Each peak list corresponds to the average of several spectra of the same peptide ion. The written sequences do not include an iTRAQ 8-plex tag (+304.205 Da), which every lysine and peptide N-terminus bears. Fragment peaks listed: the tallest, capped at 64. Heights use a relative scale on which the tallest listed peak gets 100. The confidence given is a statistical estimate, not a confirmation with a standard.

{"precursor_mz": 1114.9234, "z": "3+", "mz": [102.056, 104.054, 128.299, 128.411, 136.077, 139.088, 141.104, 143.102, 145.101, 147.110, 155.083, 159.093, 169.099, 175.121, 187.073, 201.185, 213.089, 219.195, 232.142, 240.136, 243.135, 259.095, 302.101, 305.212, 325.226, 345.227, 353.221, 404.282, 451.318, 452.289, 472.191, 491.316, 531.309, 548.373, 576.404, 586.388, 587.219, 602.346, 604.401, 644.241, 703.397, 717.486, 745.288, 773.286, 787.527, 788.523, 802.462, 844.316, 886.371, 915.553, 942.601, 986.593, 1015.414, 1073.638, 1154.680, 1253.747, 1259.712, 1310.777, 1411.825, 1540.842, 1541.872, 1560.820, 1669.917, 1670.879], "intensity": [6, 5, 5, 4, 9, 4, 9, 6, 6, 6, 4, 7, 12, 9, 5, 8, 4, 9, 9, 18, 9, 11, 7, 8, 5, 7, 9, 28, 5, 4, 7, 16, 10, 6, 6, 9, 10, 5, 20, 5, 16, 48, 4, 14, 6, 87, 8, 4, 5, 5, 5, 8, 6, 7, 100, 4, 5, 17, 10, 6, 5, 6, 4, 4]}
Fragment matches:
- y11, 1154.680
- b5, 788.523
- b4, 717.486
- b1, 404.282
- b3, 604.401
- internal PAA, 240.136
- y13, 1310.777
- b2, 491.316
- y6, 703.397
- internal AP, 169.099
- internal EE, 259.095
- y4, 531.309
- internal PGMGED, 587.219
- y14, 1411.825
- y1, 175.121
- b3-H2O, 586.388
- internal EL, 243.135
- internal AP-CO, 141.104
- internal PAAL, 353.221
- y2, 232.142
- cleaved tag, 305.212
- y7, 802.462
- y9, 986.593
- y3, 345.227
- b8, 1073.638
- internal PGMGE, 472.191
- internal GED, 302.101
- imm. W, 159.093
- imm. E, 102.056
- a3, 576.404
- y15, 1540.842
- b13, 1560.820
- y8, 915.553
- b7, 942.601
- y5, 602.346
- b10, 1259.712
- imm. M, 104.054
- internal GE, 187.073
- y16, 1669.917
- y12, 1253.747
- internal PAALV, 452.289
- internal PG, 155.083
ID: VSILAPGMGEDGELEETGVPAALVTAWLGR
Confidence: very strong, 99%
Close rivals: nothing close
Share of listed intensity explained: 82% | Bonds covered: 24 of 29 | Species: Escherichia coli

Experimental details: The sample originates from Escherichia coli. Acquired with HCD fragmentation.